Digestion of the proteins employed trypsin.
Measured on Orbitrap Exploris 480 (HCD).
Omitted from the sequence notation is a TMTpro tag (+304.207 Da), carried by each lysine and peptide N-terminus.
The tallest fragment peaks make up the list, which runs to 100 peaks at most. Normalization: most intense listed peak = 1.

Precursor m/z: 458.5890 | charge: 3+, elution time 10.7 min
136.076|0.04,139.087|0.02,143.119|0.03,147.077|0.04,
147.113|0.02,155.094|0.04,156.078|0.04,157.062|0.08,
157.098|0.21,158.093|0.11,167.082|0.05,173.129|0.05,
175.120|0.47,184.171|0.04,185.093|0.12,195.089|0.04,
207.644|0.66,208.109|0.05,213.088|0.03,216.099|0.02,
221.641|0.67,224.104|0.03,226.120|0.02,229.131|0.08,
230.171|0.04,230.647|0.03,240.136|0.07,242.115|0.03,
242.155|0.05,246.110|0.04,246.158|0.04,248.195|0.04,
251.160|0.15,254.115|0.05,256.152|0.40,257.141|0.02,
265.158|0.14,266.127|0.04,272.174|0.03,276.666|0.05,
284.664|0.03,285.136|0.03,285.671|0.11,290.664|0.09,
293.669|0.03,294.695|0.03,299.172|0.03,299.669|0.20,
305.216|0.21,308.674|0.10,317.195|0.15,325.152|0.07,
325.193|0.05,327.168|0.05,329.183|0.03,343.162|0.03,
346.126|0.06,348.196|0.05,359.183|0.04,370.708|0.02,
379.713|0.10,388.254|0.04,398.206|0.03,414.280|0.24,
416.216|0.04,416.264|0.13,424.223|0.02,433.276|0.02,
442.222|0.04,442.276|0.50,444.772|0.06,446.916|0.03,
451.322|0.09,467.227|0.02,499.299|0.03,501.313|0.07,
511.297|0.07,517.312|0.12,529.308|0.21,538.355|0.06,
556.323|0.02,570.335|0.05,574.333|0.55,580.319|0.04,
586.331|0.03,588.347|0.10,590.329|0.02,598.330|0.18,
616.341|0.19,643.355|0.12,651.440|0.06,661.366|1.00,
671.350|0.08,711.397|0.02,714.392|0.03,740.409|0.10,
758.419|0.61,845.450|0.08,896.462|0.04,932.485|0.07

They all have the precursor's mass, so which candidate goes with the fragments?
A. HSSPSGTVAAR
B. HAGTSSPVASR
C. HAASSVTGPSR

A (HSSPSGTVAAR). Matched b and y ions per candidate: 17 for A, 13 for B and 8 for C.

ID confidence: 99%
Fragment annotation: 157.098 [SP-28 internal]; 158.093 [y1-17]; 167.082 [SP-18 internal]; 175.120 [y1]; 185.093 [SP internal]; 221.641 [b1^2]; 224.104 [PSG-18 internal]; 229.131 [y2-17]; 242.115 [PSG internal]; 246.110 [SGT internal]; 246.158 [y2]; 256.152 [b2-18^2]; 265.158 [b2^2]; 299.669 [b3-18^2]; 305.216 [cleaved tag]; 308.674 [b3^2]; 317.195 [y3]; 329.183 [GTVA internal]; 343.162 [PSGT internal]; 348.196 [b4-18^2]; 370.708 [y8-18^2]; 379.713 [y8^2]; 414.280 [a1]; 416.264 [y4]; 442.276 [b1]; 499.299 [y5-18]; 501.313 [a2]; 511.297 [b2-18]; 517.312 [y5]; 529.308 [b2]; 556.323 [y6-18]; 574.333 [y6]; 588.347 [a3]; 598.330 [b3-18]; 616.341 [b3]; 643.355 [y7-18]; 661.366 [y7]; 740.409 [y8-18]; 758.419 [y8]; 845.450 [y9]; 932.485 [y10]